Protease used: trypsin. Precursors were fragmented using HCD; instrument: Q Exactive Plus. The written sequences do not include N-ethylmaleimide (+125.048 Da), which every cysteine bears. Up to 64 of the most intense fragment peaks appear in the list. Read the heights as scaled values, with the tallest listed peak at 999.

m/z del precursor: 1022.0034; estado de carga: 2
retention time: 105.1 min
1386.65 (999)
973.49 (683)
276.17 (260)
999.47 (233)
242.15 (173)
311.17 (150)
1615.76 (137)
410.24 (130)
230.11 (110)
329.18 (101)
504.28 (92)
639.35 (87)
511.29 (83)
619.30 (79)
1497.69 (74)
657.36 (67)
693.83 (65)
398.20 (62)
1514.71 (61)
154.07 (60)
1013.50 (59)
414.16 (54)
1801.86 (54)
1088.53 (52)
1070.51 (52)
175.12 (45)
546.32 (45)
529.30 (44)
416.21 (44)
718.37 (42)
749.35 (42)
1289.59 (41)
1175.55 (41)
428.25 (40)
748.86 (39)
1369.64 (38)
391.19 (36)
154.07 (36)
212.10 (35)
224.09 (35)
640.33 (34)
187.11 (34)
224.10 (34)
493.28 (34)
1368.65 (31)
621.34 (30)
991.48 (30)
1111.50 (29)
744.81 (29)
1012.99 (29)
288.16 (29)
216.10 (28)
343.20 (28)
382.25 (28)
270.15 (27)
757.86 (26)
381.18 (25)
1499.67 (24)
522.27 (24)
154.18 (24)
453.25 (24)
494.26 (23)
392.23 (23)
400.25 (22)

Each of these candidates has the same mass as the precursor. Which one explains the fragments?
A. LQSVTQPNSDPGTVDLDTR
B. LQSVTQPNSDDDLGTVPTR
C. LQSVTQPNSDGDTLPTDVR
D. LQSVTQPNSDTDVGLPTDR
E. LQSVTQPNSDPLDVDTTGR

A: LQSVTQPNSDPGTVDLDTR.

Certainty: 99%
Assignments: {"y13": 1386.65, "y9": 973.49, "y2": 276.17, "b2": 242.15, "b3-H2O": 311.17, "y15": 1615.76, "b4-H2O": 410.24, "internal TQ": 230.11, "b3": 329.18, "y4": 504.28, "b6-H2O": 639.35, "b5-H2O": 511.29, "y5": 619.30, "y14-NH3": 1497.69, "b6": 657.36, "y13 2+": 693.83, "y14": 1514.71, "internal PNSD": 414.16, "y17": 1801.86, "y10": 1088.53, "b10": 1070.51, "y1": 175.12, "b5": 529.30, "internal QSVT": 416.21, "y6": 718.37, "y14-NH3 2+": 749.35, "y12": 1289.59, "y11": 1175.55, "b4": 428.25, "y14-H2O 2+": 748.86, "y3": 391.19, "internal PN": 212.10, "b6-NH3": 640.33, "internal SV": 187.11, "y13-H2O": 1368.65, "internal SVT": 288.16, "internal QS": 216.10, "internal SVT-H2O": 270.15, "y14 2+": 757.86, "a4": 400.25}